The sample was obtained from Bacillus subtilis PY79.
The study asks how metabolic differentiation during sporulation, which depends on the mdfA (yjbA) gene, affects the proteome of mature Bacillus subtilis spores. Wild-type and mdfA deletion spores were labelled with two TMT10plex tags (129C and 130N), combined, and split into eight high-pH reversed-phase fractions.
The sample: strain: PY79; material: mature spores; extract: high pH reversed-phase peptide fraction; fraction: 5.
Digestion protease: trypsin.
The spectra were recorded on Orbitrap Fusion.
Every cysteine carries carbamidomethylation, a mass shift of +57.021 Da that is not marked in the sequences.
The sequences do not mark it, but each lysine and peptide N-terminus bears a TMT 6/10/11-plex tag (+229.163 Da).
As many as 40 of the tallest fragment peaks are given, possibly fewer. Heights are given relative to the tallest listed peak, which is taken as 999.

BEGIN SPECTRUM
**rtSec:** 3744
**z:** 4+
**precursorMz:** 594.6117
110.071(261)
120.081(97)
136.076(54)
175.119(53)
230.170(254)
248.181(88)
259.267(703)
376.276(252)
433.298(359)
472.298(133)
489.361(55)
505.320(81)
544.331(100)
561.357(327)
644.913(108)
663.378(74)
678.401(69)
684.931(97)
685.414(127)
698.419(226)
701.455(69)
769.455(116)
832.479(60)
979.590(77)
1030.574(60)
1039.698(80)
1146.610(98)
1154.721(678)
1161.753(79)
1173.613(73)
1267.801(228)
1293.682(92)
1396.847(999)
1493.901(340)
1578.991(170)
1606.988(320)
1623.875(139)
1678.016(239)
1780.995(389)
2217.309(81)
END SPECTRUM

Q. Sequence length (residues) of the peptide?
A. Length: 15 residues.

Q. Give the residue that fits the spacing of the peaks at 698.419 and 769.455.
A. The gap amounts to 71.036; the matching residue is alanine (A) at residue mass 71.037.

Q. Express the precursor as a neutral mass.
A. Taking the proton mass 1.00728 off the m/z and then multiplying by 4 gives 2374.418 Da.

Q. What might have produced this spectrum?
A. IEPLKDIEPIAHQGK
Match probability: 99%
Alternatives: none found

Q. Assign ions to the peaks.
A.
- y(1), 376.276
- y(2), 433.298
- y(3), 561.357
- y(4), 698.419
- y(5), 769.455
- y(7), 979.590
- y(14)³⁺, 678.401
- b(2), 472.298
- b(5), 1039.698
- b(6), 1154.721
- b(7), 1267.801
- b(8), 1396.847
- b(9), 1493.901
- b(10), 1606.988
- b(11), 1678.016
- y(3)-NH3, 544.331
- a(10), 1578.991
- H immonium, 110.071
- intact tag, 230.170

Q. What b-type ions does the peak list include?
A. b2, b5, b6, b7, b8, b9, b10 and b11.

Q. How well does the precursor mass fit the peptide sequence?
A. Theory gives m/z 594.6121; the error is then -0.7 ppm.

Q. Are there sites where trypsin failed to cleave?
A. 1 altogether: after K5.